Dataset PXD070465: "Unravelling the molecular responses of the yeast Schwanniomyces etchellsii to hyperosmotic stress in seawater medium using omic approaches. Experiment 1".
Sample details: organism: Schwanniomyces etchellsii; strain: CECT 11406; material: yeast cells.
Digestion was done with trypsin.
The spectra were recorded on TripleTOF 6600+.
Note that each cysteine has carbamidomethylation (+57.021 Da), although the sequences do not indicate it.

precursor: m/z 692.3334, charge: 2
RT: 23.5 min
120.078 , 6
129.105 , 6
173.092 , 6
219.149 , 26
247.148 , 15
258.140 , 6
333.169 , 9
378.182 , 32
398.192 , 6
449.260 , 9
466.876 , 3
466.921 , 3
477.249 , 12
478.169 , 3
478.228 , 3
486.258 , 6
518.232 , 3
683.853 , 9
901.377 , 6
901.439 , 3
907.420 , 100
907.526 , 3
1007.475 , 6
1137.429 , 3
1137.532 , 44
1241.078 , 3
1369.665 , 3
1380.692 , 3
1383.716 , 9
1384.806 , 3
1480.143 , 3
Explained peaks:
907.420: y8
1137.532: y10
378.182: b3
219.149: a2
247.148: b2
477.249: b4
449.260: a4
129.105: y1-H2O
478.228: y4-NH3
Putative IDs:
  FVMVPDAEFSNK: 90%
Theoretical neutral mass: 1382.6540 Da
Mass error: -1.3 ppm
Bond coverage: 3 of 11
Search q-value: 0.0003
Neutral mass: 1382.652 Da